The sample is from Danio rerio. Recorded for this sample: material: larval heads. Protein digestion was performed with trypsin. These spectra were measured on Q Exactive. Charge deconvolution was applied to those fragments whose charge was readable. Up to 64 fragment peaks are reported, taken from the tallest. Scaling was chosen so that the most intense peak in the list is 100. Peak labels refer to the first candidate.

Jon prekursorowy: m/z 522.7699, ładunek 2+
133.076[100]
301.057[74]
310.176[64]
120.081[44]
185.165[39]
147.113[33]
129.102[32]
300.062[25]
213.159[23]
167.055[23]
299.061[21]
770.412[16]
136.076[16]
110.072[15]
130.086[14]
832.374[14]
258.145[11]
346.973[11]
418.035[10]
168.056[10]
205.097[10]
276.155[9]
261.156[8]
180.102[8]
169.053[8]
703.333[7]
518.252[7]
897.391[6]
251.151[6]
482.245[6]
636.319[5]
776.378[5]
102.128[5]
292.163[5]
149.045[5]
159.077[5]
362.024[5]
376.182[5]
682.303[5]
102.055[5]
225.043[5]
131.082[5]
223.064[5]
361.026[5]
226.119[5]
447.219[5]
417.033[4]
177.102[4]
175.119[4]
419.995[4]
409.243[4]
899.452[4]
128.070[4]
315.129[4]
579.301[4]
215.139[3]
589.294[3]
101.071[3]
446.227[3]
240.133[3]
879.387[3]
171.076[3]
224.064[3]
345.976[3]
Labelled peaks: y1+ +K (147.113), y2+ +N (261.156), y3+ +D (376.182), y4+ +A (447.219), y5+ +A (518.252), y6+ +A (589.294), y7+ +N (703.333), y8+ +E (832.374), b2+ +VL (213.159), y1-H2O+ (129.102), y1-NH3+ (130.086), a2+ (185.165), E immonium (102.055)
First choice: VLENAAADNK, probability 0.99
Mods: none
Calculated mass: 1043.5247 Da
Precursor mass error: +0.5 ppm
Explained intensity: 24%
Backbone bonds with an ion: 8 of 9
Source protein: Translation initiation factor eIF2B subunit alpha (eif2b1, A0A0R4ILD9)
Position in protein: 137-146
Species: Danio rerio